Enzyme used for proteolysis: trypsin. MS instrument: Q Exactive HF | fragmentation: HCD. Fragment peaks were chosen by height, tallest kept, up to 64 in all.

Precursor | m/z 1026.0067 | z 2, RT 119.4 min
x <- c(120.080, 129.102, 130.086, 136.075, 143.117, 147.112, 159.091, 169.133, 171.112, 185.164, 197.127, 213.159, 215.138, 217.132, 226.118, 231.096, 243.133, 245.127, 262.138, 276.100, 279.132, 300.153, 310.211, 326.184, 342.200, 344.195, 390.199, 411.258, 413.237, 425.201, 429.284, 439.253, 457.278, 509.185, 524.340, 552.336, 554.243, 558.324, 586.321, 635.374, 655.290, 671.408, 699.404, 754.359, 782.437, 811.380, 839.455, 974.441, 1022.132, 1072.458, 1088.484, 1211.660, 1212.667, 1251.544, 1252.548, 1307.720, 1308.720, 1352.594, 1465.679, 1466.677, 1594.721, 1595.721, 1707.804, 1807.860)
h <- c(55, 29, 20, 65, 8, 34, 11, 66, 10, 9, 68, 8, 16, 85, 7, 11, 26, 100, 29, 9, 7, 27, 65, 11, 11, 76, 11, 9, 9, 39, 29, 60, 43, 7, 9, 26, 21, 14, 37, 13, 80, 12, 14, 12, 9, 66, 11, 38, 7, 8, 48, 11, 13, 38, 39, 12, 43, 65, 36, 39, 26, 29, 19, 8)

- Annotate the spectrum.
  y(1) 147.112, y(2) 262.138, y(3) 425.201, y(4) 554.243, y(5) 655.290, y(6) 754.359, y(7) 811.380, y(8) 974.441, y(9) 1088.484, y(10) 1251.544, y(11) 1352.594, y(12) 1465.679, y(13) 1594.721, y(14) 1707.804, b(2) 245.127, b(3) 344.195, b(4) 457.278, b(5) 586.321, b(6) 699.404, y(1)-H2O 129.102, y(1)-NH3 130.086, b(3)-H2O 326.184, b(7)-H2O 782.437, a(2) 217.132, a(4) 429.284, a(5) 558.324, a(6) 671.408, internal-PV-CO 169.133, internal-VL-CO 185.164, internal-PV 197.127, internal-VL 213.159, internal-LT 215.138, internal-TE 231.096, internal-LE 243.133, internal-PVL 310.211, internal-VLE 342.200, internal-PVLE 439.253, internal-TEYD 509.185, internal-PVLEL 552.336, immonium F 120.080, immonium Y 136.075, y(10) isotope 1252.548, y(12) isotope 1466.677, y(13) isotope 1595.721

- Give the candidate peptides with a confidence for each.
  FPVLELTYNYGVTEYDK [99%]

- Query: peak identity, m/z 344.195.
  The annotation at m/z 344.195 is b(3), which stands for the first 3 residues (FPV), charge 1+.

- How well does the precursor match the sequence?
  The calculated m/z is 1026.0040, so the error is +2.6 ppm.

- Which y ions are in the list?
  y1, y2, y3, y4, y5, y6, y7, y8, y9, y10, y11, y12, y13 and y14.